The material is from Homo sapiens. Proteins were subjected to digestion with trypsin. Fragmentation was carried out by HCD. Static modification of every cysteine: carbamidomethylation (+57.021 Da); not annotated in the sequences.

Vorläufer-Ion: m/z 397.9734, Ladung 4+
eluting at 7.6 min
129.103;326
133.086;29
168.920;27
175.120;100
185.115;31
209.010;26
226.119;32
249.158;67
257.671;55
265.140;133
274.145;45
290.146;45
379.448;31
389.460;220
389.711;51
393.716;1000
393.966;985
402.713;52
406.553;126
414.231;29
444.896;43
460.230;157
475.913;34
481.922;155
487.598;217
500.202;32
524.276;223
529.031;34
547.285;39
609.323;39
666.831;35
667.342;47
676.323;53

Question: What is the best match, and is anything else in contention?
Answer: {"KKDAVKDKEEKDR": "firm"}

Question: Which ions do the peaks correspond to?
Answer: prec-NH3++++ at 393.716, prec-NH3++++ iso1 at 393.966, b2++ at 129.103, y8++ at 524.276, y12+++ at 487.598, y7++ at 460.230, y4-H2O++ at 265.140, y10+++ at 406.553, y1+ at 175.120, y5+ at 676.323, y6++ at 402.713, y4++ at 274.145, y2+ at 290.146, y11+++ at 444.896, y10++ at 609.323, y4+ at 547.285, y11++ at 666.831

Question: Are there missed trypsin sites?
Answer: 5 found, after K1, K2, K6, K8 and K11.